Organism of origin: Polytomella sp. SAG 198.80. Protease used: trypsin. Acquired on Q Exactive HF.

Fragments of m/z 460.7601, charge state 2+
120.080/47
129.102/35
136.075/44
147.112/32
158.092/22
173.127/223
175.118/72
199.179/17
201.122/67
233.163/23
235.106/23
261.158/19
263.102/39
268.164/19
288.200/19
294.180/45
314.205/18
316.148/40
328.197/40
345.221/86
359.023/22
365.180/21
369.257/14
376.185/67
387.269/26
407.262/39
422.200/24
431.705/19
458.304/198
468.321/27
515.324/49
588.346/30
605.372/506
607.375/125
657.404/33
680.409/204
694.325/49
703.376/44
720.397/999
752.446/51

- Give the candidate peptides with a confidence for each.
  SLDFILGR
Chance of being right: 0.98
Lower-ranked matches: n/a

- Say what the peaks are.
  175.118 [y1]; 345.221 [y3]; 458.304 [y4]; 605.372 [y5]; 720.397 [y6]; 201.122 [b2]; 316.148 [b3]; 158.092 [y1-NH3]; 328.197 [y3-NH3]; 588.346 [y5-NH3]; 703.376 [y6-NH3]; 173.127 [a2]; 233.163 [int(FI-CO)]; 235.106 [int(DF-CO)]; 261.158 [int(FI)]; 263.102 [int(DF)]; 376.185 [int(LDF)]; 120.080 [immonium F]

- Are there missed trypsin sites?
  No site was missed.

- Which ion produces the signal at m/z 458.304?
  m/z 458.304: y4, the last 4 residues (ILGR), charge 1+.